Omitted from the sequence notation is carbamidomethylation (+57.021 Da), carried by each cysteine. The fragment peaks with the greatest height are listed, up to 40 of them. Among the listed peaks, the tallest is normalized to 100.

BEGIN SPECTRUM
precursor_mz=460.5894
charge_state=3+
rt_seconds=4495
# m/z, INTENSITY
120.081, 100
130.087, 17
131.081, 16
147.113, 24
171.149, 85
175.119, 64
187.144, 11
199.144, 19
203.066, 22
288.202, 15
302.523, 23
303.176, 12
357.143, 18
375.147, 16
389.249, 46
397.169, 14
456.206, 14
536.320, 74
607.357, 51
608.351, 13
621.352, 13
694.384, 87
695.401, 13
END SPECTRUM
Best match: VVSDATLSAFTLR (confidence 99%)
Mods: none
Calculated monoisotopic mass: 1378.7456 Da
Intensity explained: 76%
Bond coverage: 7 of 12
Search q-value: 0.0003
Neutral mass: 1378.746 Da
Residues the ladder does not order: S3-L7
Peaks accounted for:
ion	m/z
Imm-F	120.08
y(6)+	694.38
a(2)+	171.15
y(4)+	536.32
y(1)+	175.12
y(5)+	607.36
y(3)+	389.25
int. SD	203.07
b(2)+	199.14
int. SDAT	375.15
y(2)+	288.20

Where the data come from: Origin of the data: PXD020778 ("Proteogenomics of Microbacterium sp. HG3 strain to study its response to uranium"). Derived from Microbacterium sp. The sample: strain: HG3. Proteolysis: trypsin. Recorded on Q Exactive HF.